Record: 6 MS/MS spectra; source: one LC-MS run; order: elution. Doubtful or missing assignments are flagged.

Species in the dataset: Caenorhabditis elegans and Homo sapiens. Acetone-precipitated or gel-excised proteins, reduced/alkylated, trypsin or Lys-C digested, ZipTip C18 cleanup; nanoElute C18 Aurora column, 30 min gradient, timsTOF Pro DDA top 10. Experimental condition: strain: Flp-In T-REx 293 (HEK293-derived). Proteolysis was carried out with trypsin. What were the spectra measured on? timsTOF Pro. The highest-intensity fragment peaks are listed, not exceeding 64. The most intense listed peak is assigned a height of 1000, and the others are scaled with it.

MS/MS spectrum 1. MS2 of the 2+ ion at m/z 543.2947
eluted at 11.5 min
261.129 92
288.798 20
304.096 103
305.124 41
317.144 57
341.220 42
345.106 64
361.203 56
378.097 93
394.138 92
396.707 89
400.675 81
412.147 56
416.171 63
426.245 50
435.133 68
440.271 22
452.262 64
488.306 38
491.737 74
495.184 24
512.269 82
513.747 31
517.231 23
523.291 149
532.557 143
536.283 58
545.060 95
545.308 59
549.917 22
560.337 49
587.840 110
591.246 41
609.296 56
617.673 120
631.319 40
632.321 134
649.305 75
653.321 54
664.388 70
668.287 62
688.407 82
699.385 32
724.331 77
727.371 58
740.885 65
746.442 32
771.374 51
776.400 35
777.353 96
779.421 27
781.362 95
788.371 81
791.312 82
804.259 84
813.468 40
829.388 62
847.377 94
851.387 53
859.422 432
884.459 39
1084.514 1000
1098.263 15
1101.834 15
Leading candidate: not identified

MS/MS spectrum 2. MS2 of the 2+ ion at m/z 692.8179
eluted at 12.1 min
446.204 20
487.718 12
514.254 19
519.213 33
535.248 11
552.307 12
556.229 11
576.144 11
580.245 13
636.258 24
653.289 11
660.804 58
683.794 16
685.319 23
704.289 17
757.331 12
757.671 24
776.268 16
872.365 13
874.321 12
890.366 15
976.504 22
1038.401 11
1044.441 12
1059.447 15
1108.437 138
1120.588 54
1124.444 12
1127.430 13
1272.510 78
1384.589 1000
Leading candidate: unidentified

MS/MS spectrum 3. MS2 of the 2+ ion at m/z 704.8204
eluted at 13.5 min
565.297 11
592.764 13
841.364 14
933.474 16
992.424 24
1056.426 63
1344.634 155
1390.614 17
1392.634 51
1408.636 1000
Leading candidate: (pyro)-QIKPDM(ox)ETYER (confidence 90%)
Chemical formula: C60H93N15O22S
Theoretical neutral mass: 1407.6340 Da
Backbone bonds with an ion: 4 of 10
Fragment matches:
565.297 11 (b5)
592.764 13 (y9^2+)
841.364 14 (b7)
933.474 16 (?)
992.424 24 (?)
1056.426 63 (y8)
1344.634 155 (?)
1390.614 17 (?)
1392.634 51 (?)
1408.636 1000 (prec)

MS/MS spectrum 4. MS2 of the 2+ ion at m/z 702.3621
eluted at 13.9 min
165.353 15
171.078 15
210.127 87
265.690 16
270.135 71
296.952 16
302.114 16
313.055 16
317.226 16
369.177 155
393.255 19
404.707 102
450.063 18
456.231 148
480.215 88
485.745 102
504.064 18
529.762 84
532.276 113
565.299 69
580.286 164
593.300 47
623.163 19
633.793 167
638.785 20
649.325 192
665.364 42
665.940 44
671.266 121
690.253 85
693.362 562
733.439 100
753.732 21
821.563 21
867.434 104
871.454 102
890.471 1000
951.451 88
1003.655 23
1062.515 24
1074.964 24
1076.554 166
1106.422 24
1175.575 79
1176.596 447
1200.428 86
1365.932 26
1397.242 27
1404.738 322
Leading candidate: none found

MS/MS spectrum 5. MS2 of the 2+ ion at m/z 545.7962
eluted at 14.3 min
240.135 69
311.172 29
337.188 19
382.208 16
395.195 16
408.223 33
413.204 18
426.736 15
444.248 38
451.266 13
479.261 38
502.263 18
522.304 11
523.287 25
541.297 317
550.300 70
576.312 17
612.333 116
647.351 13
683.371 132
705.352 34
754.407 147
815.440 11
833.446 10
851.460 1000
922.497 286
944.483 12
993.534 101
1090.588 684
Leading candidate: no reliable match

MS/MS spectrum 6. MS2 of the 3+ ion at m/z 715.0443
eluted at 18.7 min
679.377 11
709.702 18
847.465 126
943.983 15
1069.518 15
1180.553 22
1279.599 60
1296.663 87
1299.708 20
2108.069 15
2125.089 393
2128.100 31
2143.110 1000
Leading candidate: QKNDEKTPQGAVPAYLLDR (confidence 90%)
Chemical formula: C93H151N27O31
Theoretical neutral mass: 2142.1069 Da
Backbone bonds with an ion: 5 of 18
Fragment matches:
679.377 11 (y5)
709.702 18 (?)
847.465 126 (y7)
943.983 15 (y17^2+)
1069.518 15 (b9)
1180.553 22 (b11-17)
1279.599 60 (?)
1296.663 87 (b12)
1299.708 20 (y12)
2108.069 15 (?)
2125.089 393 (?)
2128.100 31 (?)
2143.110 1000 (prec)